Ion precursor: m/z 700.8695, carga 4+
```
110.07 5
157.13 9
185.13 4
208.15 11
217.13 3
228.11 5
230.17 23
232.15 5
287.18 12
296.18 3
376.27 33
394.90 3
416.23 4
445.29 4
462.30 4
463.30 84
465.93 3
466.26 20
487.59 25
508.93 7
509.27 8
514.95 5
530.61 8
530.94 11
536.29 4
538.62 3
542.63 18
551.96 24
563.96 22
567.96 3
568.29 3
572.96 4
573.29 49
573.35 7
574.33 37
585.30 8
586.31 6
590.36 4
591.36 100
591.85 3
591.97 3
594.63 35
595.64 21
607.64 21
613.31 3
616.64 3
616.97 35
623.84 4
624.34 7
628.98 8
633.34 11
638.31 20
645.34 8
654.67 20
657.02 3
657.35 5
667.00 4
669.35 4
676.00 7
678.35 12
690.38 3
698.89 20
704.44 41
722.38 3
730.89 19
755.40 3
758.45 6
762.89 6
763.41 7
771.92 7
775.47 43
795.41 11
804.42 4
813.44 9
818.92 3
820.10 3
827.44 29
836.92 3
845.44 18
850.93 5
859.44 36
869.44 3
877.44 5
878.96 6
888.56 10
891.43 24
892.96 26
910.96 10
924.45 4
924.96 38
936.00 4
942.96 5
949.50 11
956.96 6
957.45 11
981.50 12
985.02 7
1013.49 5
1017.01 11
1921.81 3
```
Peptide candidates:
1. (+229.16)-GRM(+15.99)SM(+15.99)K(+229.16)EVDEQMLAIQSK(+229.16) [probable, 95%]
Modified residues: a TMT 6/10/11-plex tag on the N-terminus, oxidation on M3, oxidation on M5, a TMT 6/10/11-plex tag on K6 and a TMT 6/10/11-plex tag on K18 | Cleavages seen: 9 of 17 | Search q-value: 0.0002 | Source protein: Tubulin beta-3 chain (Tubb3, Q9ERD7) | Protein positions: 319-336 | Taxon: Mus musculus
Fragment annotation: 157.13 = int LA-28, 185.13 = int LA, 230.17 = intact tag, 232.15 = y2^2, 287.18 = y3-18^2, 296.18 = y3^2, 376.27 = y1, 445.29 = y2-18, 463.30 = y2, 508.93 = b9^3, 573.29 = b3-17, 573.35 = y3-18, 574.33 = y8^2, 591.36 = y3, 594.63 = b11^3, 638.31 = b12^3, 676.00 = b13^3, 704.44 = y4, 758.45 = y5-17, 762.89 = b9^2, 775.47 = y5, 888.56 = y6, 891.43 = b11^2, 956.96 = b12^2, 957.45 = b12^2 isotope, 1013.49 = b13^2

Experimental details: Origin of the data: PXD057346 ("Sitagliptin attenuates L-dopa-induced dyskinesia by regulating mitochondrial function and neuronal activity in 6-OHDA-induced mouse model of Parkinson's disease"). The biological source of the sample is Mus musculus. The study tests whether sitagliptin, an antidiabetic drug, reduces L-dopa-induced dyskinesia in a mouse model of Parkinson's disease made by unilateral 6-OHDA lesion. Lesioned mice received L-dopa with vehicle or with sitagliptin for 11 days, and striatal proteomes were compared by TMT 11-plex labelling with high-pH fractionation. Experimental condition: run type: fraction series; material: striatum; mixed conditions: vehicle + L-dopa and sitagliptin + L-dopa; fraction: fraction 09. Digestion was done with trypsin. Which instrument and fragmentation? Orbitrap Exploris 240 and HCD.